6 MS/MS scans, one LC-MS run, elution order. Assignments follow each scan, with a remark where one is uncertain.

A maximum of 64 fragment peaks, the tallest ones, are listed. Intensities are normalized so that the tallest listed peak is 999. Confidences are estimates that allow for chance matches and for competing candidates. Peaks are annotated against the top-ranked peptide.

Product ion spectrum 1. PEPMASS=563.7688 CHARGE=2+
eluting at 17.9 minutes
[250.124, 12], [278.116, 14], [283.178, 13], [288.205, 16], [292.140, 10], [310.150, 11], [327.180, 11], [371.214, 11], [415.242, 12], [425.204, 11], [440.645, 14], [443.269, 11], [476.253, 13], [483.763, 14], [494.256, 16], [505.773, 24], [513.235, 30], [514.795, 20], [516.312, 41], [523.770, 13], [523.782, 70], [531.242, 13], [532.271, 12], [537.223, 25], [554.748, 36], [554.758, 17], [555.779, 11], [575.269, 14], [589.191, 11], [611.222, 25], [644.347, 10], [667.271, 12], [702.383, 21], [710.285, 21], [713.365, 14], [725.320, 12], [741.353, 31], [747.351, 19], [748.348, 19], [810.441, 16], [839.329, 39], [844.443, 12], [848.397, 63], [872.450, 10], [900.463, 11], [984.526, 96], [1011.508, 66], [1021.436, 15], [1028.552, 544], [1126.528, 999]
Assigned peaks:
* 288.21 = y2
* 516.31 = y4
* 702.38 = y6
* 611.22 = b5
* 710.29 = b6
* 839.33 = b7
* 872.45 = y8-H3PO4
* 327.18 = b3-H3PO4
* 513.24 = b5-H3PO4
* 741.35 = b7-H3PO4
* 554.76 = parent-H2O 2+
* 1126.53 = parent
Rank 1: RTS(ph)ADVEIR - 0.60 / RT(ph)SADVEIR - 0.30

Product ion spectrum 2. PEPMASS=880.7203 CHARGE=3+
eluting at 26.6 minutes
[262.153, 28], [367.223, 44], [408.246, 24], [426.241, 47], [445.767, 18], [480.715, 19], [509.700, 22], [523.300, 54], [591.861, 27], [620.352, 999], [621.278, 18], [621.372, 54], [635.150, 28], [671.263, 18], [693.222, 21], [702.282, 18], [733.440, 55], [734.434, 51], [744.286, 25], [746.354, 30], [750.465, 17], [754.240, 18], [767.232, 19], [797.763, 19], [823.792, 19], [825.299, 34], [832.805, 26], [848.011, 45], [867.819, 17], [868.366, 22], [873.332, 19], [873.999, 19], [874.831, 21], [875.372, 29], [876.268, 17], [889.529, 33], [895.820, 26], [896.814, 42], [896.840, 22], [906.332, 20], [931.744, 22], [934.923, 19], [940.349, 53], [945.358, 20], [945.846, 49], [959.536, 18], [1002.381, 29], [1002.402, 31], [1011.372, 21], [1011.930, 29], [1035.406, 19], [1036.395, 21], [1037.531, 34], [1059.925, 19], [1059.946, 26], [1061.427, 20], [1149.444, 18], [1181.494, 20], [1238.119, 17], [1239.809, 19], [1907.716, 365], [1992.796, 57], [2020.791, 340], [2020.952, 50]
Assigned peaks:
* 426.24 = y4
* 523.30 = y5
* 262.15 = y5 2+
* 620.35 = y6
* 733.44 = y7
* 367.22 = y7 2+
* 889.53 = y9
* 746.35 = y14 2+
* 1035.41 = b10
* 1149.44 = b11
* 832.81 = b15 2+
* 1907.72 = b18
* 2020.79 = b19
* 408.25 = y8-NH3 2+
* 959.54 = y10-NH3
* 702.28 = b14-H2O 2+
* 823.79 = b15-H2O 2+
* 895.82 = b17-H2O 2+
* 945.36 = b18-H2O 2+
* 945.85 = b18-NH3 2+
* 1002.38 = b19-NH3 2+
* 1992.80 = a19
Rank 1: HAASYSSDSENQGSY(ph)SGVIPPPPGR - 0.75 / HAASYSSDSENQGS(ph)YSGVIPPPPGR - 0.15

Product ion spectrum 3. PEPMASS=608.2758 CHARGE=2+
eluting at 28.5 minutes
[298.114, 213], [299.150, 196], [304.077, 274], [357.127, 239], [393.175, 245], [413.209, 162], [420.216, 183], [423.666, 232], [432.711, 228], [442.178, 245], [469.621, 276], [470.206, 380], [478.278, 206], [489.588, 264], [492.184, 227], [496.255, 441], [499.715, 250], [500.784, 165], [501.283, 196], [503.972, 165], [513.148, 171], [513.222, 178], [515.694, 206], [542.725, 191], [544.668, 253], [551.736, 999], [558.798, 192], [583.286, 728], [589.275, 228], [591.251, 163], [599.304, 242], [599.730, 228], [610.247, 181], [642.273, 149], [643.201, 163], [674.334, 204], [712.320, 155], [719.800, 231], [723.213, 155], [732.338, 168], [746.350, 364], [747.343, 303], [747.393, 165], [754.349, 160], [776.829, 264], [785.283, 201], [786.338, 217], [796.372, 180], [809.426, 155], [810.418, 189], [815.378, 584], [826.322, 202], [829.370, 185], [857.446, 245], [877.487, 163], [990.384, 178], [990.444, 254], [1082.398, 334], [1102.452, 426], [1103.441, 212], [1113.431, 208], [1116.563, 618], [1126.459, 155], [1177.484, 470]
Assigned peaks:
* 496.26 = y4
* 583.29 = y5
* 746.35 = y6
* 551.74 = y8 2+
* 470.21 = b3
Rank 1: ILY(ph)YSGYTR - 0.98

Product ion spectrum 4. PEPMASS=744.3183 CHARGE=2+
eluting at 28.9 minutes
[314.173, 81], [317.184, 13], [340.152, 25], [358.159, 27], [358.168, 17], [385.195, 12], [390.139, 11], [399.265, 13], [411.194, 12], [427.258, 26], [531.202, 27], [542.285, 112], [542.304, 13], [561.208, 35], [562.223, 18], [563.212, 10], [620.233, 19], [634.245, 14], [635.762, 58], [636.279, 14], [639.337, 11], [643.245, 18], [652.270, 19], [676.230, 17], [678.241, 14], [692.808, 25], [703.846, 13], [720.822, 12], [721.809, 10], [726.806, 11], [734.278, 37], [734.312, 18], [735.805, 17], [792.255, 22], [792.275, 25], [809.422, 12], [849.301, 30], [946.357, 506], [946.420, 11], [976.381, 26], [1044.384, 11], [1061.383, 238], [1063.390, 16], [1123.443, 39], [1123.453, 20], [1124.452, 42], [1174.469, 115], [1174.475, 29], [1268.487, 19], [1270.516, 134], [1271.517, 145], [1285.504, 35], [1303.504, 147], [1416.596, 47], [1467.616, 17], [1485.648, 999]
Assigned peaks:
* 390.14 = y2
* 620.23 = y4
* 734.28 = y5
* 849.30 = y6
* 946.36 = y7
* 1061.38 = y8
* 531.20 = y8 2+
* 1174.47 = y9
* 1303.50 = y10
* 652.27 = y10 2+
* 1416.60 = y11
* 314.17 = b3
* 427.26 = b4
* 542.29 = b5
* 639.34 = b6
* 1285.50 = y10-H2O
* 643.25 = y10-H2O 2+
* 735.81 = parent-NH3 2+
* 340.15 = internal-ELD-H2O
* 358.16 = internal-ELD
Rank 1: ALELDPDNETY(ph)K - 0.99

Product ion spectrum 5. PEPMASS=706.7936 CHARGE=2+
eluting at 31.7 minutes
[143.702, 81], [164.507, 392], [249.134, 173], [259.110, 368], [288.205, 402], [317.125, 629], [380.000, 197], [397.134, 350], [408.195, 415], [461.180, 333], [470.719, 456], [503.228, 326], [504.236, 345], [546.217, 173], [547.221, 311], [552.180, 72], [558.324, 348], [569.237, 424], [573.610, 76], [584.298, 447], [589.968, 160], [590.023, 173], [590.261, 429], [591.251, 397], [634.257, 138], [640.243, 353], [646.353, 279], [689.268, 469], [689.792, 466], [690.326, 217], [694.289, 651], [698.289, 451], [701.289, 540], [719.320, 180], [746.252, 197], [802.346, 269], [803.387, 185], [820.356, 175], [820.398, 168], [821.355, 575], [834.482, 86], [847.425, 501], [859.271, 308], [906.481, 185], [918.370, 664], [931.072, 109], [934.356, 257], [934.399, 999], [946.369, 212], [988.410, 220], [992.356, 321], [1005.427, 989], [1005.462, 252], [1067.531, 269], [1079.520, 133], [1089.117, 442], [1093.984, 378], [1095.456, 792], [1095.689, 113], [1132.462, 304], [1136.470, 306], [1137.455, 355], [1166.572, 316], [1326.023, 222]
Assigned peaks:
* 503.23 = y3
* 590.26 = y4
* 820.36 = y6
* 934.40 = y7
* 1005.43 = y8
* 1136.47 = y9
* 694.29 = b6
* 701.29 = y5-H2O
* 802.35 = y6-H2O
* 988.41 = y8-NH3
* 259.11 = b2-H2O
* 461.18 = b4-H2O
* 698.29 = parent-NH3 2+
Rank 1: EFMANTESY(ph)LK - 0.99

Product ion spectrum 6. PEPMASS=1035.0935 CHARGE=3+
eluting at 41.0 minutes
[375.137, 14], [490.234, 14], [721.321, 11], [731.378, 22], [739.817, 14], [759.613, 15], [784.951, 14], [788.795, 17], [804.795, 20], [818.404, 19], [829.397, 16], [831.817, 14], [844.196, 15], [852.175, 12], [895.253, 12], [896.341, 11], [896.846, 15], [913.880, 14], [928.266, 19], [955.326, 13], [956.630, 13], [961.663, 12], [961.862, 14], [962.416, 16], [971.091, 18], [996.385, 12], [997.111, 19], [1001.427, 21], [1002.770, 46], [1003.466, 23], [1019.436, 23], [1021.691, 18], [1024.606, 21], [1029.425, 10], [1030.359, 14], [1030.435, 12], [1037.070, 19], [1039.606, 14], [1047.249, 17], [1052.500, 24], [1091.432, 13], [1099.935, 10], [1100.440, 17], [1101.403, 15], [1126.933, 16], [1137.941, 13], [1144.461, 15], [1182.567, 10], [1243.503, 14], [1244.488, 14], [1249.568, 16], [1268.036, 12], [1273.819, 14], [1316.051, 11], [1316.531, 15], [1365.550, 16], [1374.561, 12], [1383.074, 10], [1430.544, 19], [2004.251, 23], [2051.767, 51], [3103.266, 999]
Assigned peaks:
* 490.23 = y4
* 731.38 = y6
* 818.40 = y7
* 1052.50 = y9
* 721.32 = y12 2+
* 1137.94 = y19 2+
* 829.40 = b7
* 996.39 = b8
* 831.82 = b14 2+
* 896.34 = b15 2+
* 961.86 = b16 2+
* 2051.77 = b17
* 1099.94 = b18 2+
* 1243.50 = b21 2+
* 1430.54 = b24 2+
* 739.82 = b13-NH3 2+
* 1316.05 = b23-H3PO4 2+
* 1029.43 = parent-NH3 3+
* 3103.27 = parent
* 896.85 = b15 2+ 13C
* 1100.44 = b18 2+ 13C
Rank 1: LEDSEVRS(ph)VASNQS(ph)EMEFSSLQDMPK - 0.35 / LEDSEVRS(ph)VAS(ph)NQSEMEFSSLQDMPK - 0.20 / LEDSEVRSVAS(ph)NQS(ph)EMEFSSLQDMPK - 0.20 / LEDS(ph)EVRSVASNQS(ph)EMEFSSLQDMPK - 0.05

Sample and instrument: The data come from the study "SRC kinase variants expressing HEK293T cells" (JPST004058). Source organism: Homo sapiens. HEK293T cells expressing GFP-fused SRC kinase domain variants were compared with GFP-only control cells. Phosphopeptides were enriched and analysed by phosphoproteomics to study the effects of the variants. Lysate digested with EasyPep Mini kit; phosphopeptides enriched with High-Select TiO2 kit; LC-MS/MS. Recorded for this sample: strain: HEK293T; material: cell lysate; extract: TiO2 phosphopeptide enrichment. For digestion, trypsin was used.